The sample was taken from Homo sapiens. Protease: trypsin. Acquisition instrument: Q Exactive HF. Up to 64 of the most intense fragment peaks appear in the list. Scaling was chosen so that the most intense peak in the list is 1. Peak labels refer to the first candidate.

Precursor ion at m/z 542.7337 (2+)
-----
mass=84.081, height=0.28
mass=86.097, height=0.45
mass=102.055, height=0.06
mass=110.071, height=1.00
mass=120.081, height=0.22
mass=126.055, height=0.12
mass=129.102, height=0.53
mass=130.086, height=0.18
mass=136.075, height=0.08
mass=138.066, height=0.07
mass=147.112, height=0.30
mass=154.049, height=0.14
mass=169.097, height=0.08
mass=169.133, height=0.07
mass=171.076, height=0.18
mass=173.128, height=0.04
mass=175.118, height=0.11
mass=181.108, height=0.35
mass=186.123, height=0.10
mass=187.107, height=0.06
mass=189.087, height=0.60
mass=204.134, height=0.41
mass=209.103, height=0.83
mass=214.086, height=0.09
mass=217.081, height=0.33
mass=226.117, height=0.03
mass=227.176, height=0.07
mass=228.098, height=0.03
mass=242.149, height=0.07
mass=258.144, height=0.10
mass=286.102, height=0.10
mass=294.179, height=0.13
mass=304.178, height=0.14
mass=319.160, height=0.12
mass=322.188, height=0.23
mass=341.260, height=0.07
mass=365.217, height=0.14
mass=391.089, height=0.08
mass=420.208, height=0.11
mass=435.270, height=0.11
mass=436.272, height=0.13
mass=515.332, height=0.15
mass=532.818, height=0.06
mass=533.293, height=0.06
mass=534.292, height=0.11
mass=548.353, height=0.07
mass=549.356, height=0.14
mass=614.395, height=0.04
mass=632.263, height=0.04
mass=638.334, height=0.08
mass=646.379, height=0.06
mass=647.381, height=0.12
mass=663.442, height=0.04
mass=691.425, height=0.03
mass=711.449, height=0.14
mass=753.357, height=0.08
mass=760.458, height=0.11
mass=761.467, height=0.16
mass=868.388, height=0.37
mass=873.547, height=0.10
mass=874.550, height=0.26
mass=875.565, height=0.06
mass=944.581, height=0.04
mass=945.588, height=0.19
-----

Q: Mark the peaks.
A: 147.112 (y1 +K), 294.179 (y2 +F), 365.217 (y3 +A), 638.334 (y5 +C[+57.0215]L), 753.357 (y6 +D), 868.388 (y7 +D), 217.081 (b2 +SE), 129.102 (y1-H2O), 130.086 (y1-NH3), 189.087 (a2), 391.089 (internal-DDC[+57.0215]), 84.081 (immonium K-NH3), 86.097 (immonium L/I), 102.055 (immonium E), 120.081 (immonium F)

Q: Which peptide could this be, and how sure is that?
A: SEDDC[+57.0215]LAFK, probability 0.99

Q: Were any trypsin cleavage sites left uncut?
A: Zero.